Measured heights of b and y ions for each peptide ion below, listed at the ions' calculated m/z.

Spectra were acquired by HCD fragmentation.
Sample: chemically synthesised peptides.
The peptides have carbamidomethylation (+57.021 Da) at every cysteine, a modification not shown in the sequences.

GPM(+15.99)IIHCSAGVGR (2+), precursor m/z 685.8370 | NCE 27
155.081; 2 "b2" / 175.119; 5 "y1" / 232.140; 10 "y2" / 302.117; 16 "b3" / 331.209; 2 "y3" / 388.230; 6 "y4" / 415.201; 32 "b4" / 422.198; 10 "y8(2+)" / 459.267; 3 "y5" / 478.740; 4 "y9(2+)" /
528.285; 19 "b5" / 535.282; 8 "y10(2+)" / 546.299; 13 "y6" / 608.800; 8 "y11(2+)" / 657.326; 9 "y12(2+)" / 665.344; 18 "b6" / 706.330; 45 "y7" / 825.375; 4 "b7" / 843.389; 100 "y8" / 956.473; 44 "y9" /
1040.465; 3 "b10" / 1069.557; 19 "y10" / 1139.534; 5 "b11" / 1196.555; 3 "b12" / 1216.593; 3 "y11"

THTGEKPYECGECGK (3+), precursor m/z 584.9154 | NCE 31
147.113; 4 "y1" / 204.134; 7 "y2" / 239.114; 75 "b2" / 340.162; 11 "b3" / 364.165; 10 "y3" / 457.722; 4 "b8(2+)" / 522.243; 4 "b9(2+)" / 526.226; 4 "b5" / 550.213; 19 "y9(2+)" / 614.260; 9 "y10(2+)" /
707.292; 22 "y12(2+)" / 710.260; 16 "y6" / 757.816; 100 "y13(2+)" / 803.817; 2 "b14(2+)" / 839.302; 13 "y7" / 1002.366; 7 "y8" / 1099.418; 29 "y9"

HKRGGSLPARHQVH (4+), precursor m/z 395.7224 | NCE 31
156.077; 100 "y1" / 211.635; 1 "b3(2+)" / 240.146; 1 "b4(2+)" / 255.145; 7 "y2" / 260.635; 2 "y4(2+)" / 268.656; 1 "b5(2+)" / 282.156; 2 "y7(3+)" / 312.172; 5 "b6(2+)" / 354.209; 10 "b10(3+)" / 368.714; 21 "b7(2+)" /
383.204; 2 "y3" / 399.895; 11 "b11(3+)" / 417.241; 3 "b8(2+)" / 422.730; 12 "y7(2+)" / 438.909; 3 "y12(3+)" / 442.581; 57 "b12(3+)" / 452.759; 2 "b9(2+)" / 475.604; 14 "b13(3+)" / 479.284; 3 "b4" / 481.608; 33 "y13(3+)" /
520.263; 3 "y4" / 530.810; 16 "b10(2+)" / 599.339; 24 "b11(2+)" / 663.369; 35 "b12(2+)" / 736.421; 7 "b7" / 844.454; 2 "y7"

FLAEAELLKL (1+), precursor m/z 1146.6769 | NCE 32
260.197; 26 "y2" / 261.160; 21 "b2" / 332.197; 18 "b3" / 373.281; 10 "y3" / 461.239; 37 "b4" / 486.365; 18 "y4" / 532.277; 31 "b5" / 615.408; 10 "y5" / 661.319; 100 "b6" / 686.445; 14 "y6" /
774.403; 69 "b7" / 815.487; 5 "y7" / 886.524; 8 "y8" / 887.487; 18 "b8" / 999.608; 1 "y9" / 1015.582; 3 "b9"

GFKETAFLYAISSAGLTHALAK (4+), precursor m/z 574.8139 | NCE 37
147.113; 61 "y1" / 218.150; 31 "y2" / 331.234; 10 "y3" / 402.271; 38 "y4" / 405.745; 32 "y8(2+)" / 441.264; 40 "y9(2+)" / 462.235; 19 "b4" / 484.780; 16 "y10(2+)" / 528.296; 52 "y11(2+)" / 539.330; 31 "y5" /
620.356; 13 "y13(2+)" / 634.320; 48 "b6" / 640.378; 68 "y6" / 701.888; 15 "y14(2+)" / 753.462; 13 "y7" / 781.388; 79 "b7" / 810.483; 90 "y8" / 881.520; 51 "y9" / 894.472; 64 "b8" / 968.552; 57 "y10" /
1055.584; 100 "y11" / 1057.535; 18 "b9"

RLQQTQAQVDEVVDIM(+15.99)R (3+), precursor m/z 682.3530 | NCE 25
175.119; 5 "y1" / 263.658; 1 "b4(2+)" / 270.192; 3 "b2" / 314.182; 4 "b5(2+)" / 322.154; 7 "y2" / 325.171; 2 "y5(2+)" / 374.705; 2 "y6(2+)" / 378.212; 13 "b6(2+)" / 398.251; 10 "b3" / 413.730; 35 "b7(2+)" /
435.238; 12 "y3" / 439.226; 1 "y7(2+)" / 477.759; 30 "b8(2+)" / 496.740; 2 "y8(2+)" / 526.310; 14 "b4" / 527.294; 32 "b9(2+)" / 546.274; 3 "y9(2+)" / 550.265; 40 "y4" / 584.807; 13 "b10(2+)" / 610.303; 2 "y10(2+)" /
627.357; 11 "b5" / 645.822; 2 "y11(2+)" / 649.328; 100 "b11(2+)" / 649.334; 100 "y5" / 698.863; 10 "b12(2+)" / 709.851; 1 "y12(2+)" / 748.397; 27 "b13(2+)" / 748.402; 27 "y6" / 755.416; 31 "b6" / 760.375; 1 "y13(2+)" /
805.910; 1 "b14(2+)" / 824.404; 1 "y14(2+)" / 826.453; 22 "b7" / 877.445; 16 "y7" / 954.512; 35 "b8" / 992.472; 45 "y8" / 1053.580; 11 "b9" / 1091.540; 18 "y9" / 1168.607; 3 "b10" / 1219.599; 3 "y10" /
1290.636; 2 "y11" / 1297.650; 6 "b11" / 1396.718; 1 "b12"